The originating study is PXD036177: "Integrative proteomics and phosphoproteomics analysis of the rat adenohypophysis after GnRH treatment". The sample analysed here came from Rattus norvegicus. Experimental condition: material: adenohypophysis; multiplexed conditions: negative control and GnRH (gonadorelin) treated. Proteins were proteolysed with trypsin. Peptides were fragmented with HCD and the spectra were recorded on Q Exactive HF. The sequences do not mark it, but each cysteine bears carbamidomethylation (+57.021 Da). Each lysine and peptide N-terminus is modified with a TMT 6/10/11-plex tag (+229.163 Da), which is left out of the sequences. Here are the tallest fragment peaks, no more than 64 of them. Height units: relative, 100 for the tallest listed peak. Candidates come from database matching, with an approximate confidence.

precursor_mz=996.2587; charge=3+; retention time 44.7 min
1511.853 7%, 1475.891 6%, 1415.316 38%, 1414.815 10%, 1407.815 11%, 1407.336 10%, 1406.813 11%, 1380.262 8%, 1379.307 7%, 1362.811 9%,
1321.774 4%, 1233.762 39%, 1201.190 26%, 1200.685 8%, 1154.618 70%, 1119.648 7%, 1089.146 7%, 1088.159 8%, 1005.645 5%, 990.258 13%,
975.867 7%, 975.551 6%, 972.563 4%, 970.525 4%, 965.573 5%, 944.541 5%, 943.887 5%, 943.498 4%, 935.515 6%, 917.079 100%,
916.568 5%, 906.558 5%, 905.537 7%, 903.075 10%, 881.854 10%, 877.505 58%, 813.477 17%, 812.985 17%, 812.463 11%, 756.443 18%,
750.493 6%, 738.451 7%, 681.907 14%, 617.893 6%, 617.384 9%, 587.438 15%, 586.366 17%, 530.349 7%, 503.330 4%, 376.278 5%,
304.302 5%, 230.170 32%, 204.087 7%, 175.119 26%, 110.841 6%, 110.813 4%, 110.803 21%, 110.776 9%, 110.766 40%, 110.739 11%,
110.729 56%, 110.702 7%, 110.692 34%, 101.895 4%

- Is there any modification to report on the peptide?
  Negative.

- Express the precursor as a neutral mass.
  Using (m/z − 1.00728) × 3, the mass is 2985.754 Da.

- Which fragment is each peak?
  175.119 y1; 230.170 tag ion; 503.330 b5^2; 586.366 y5; 617.384 b7^2; 681.907 b8^2; 738.451 b9^2; 750.493 b2; 756.443 y12^2; 812.463 y7; 812.985 y13^2; 877.505 y14^2; 917.079 b10^2; 970.525 y9; 990.258 p-H2O^3; 1005.645 b5; 1088.159 b14^2; 1154.618 y11; 1233.762 b7; 1321.774 b18^2; 1362.811 b8; 1475.891 b9

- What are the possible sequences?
  KYGVVLDEIKPSSAPELQAVR
Estimated probability: 0.99
Could also be: nothing close

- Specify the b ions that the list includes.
  b2, b5, b7, b8, b9, b10, b14 and b18.

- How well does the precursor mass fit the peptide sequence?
  Error in ppm: +2.4 (calculated m/z 996.2563).

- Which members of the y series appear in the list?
  y1, y5, y7, y9, y11, y12, y13 and y14.